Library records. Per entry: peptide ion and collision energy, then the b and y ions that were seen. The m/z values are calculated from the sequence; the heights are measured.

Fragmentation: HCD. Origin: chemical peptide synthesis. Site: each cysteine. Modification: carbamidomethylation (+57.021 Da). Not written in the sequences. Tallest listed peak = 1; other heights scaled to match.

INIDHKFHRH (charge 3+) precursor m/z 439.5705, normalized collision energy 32
peak 156.077 I=0.320 y1
peak 228.134 I=0.280 b2
peak 312.178 I=0.190 y2
peak 362.704 I=0.340 y5++
peak 431.233 I=0.770 y6++
peak 449.237 I=0.360 y3
peak 488.747 I=0.270 y7++
peak 545.289 I=0.470 y8++
peak 593.304 I=0.090 b5
peak 596.305 I=0.710 y4
peak 602.310 I=1.000 y9++
peak 724.400 I=0.520 y5
peak 861.459 I=0.130 y6
peak 976.486 I=0.220 y7

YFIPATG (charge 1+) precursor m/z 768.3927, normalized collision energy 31
peak 177.087 I=0.170 y2
peak 248.124 I=0.090 y3
peak 311.139 I=0.460 b2
peak 345.177 I=1.000 y4
peak 424.223 I=0.020 b3
peak 458.261 I=0.080 y5
peak 521.276 I=0.020 b4

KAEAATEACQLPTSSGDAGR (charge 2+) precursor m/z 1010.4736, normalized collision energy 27
peak 303.178 I=0.300 y3
peak 329.182 I=0.100 b3
peak 400.219 I=0.100 b4
peak 471.256 I=0.150 b5
peak 475.226 I=0.050 y5
peak 562.258 I=0.100 y6
peak 572.304 I=0.100 b6
peak 649.290 I=0.100 y7
peak 701.346 I=0.150 b7
peak 750.338 I=0.050 y8
peak 772.384 I=0.200 b8
peak 847.390 I=1.000 y9
peak 932.414 I=0.100 b9
peak 946.426 I=0.150 y19++
peak 960.474 I=0.200 y10
peak 1060.473 I=0.150 b10
peak 1088.533 I=0.100 y11
peak 1173.557 I=0.450 b11
peak 1248.564 I=0.200 y12
peak 1319.601 I=0.300 y13
peak 1448.643 I=0.150 y14
peak 1549.691 I=0.250 y15
peak 1620.728 I=0.100 y16
peak 1691.765 I=0.100 y17
peak 1717.770 I=0.100 b17

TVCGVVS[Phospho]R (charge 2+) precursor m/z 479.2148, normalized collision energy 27
peak 175.119 I=0.120 y1
peak 201.123 I=1.000 b2
peak 342.117 I=0.060 y2
peak 361.154 I=0.220 b3
peak 379.157 I=0.240 y6++
peak 418.175 I=0.040 b4
peak 428.691 I=0.030 y7++
peak 441.186 I=0.030 y3
peak 517.244 I=0.020 b5
peak 540.254 I=0.040 y4
peak 597.276 I=0.320 y5
peak 757.306 I=0.680 y6

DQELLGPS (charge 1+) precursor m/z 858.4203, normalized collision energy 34
peak 203.103 I=0.260 y2
peak 244.093 I=0.500 b2
peak 260.124 I=0.130 y3
peak 373.135 I=1.000 b3
peak 373.208 I=0.040 y4
peak 486.219 I=0.270 b4
peak 486.292 I=0.010 y5
peak 599.304 I=0.020 b5
peak 656.325 I=0.020 b6

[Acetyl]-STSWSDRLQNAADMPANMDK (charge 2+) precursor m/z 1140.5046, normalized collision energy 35
peak 147.113 I=0.250 y1
peak 262.140 I=0.460 y2
peak 318.130 I=0.110 b3
peak 393.180 I=0.360 y3
peak 504.209 I=0.030 b4
peak 507.223 I=0.370 y4
peak 578.260 I=0.100 y5
peak 591.241 I=0.040 b5
peak 609.281 I=0.050 b10++
peak 644.799 I=0.120 b11++
peak 675.313 I=0.860 y6
peak 787.874 I=0.070 y14++
peak 806.354 I=0.310 y7
peak 862.369 I=0.140 b7
peak 921.380 I=0.090 y8
peak 975.453 I=0.110 b8
peak 992.418 I=0.060 y9
peak 1063.455 I=0.040 y10
peak 1103.512 I=0.170 b9
peak 1177.498 I=0.030 y11
peak 1217.555 I=0.130 b10
peak 1288.592 I=0.070 b11
peak 1359.629 I=0.080 b12
peak 1474.656 I=1.000 b13
peak 1605.696 I=0.210 b14
peak 1773.786 I=0.020 b16